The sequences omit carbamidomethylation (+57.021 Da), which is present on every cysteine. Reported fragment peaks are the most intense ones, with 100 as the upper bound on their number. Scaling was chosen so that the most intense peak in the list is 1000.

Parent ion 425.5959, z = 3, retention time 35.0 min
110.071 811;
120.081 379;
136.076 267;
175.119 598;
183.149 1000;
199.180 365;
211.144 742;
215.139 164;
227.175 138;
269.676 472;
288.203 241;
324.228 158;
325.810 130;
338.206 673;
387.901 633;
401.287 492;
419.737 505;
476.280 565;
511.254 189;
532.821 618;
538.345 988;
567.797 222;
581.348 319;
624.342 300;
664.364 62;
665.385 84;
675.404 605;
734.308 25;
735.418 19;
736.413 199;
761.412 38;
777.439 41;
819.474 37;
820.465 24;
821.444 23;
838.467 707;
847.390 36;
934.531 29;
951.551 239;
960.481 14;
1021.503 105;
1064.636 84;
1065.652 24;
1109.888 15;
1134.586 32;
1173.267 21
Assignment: LPLIYHHLLR - high
Elemental formula: C62H99N17O12; Precursor mass error: -0.0 ppm; Share of listed intensity explained: 84%; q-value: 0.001; Protein match: Treacle protein (TCOF1, Q13428); Protein positions: 11-20; Protein's organism: Homo sapiens
Fragment annotation: {"183.149": "a2", "538.345": "y4", "110.071": "immonium H", "211.144": "b2", "838.467": "y6", "338.206": "y5^2", "387.901": "y9^3", "532.821": "y8^2", "675.404": "y5", "175.119": "y1", "476.280": "y7^2", "419.737": "y6^2", "401.287": "y3", "269.676": "y4^2", "199.180": "int. LI-CO", "581.348": "y9^2", "136.076": "immonium Y", "288.203": "y2", "951.551": "y7", "324.228": "b3", "227.175": "int. LI", "1064.636": "y8", "761.412": "int. PLIYHH", "934.531": "y7-NH3", "821.444": "y6-NH3"}

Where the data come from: The sample material stems from Homo sapiens. Digestion of the proteins employed trypsin. Fragmentation used: HCD.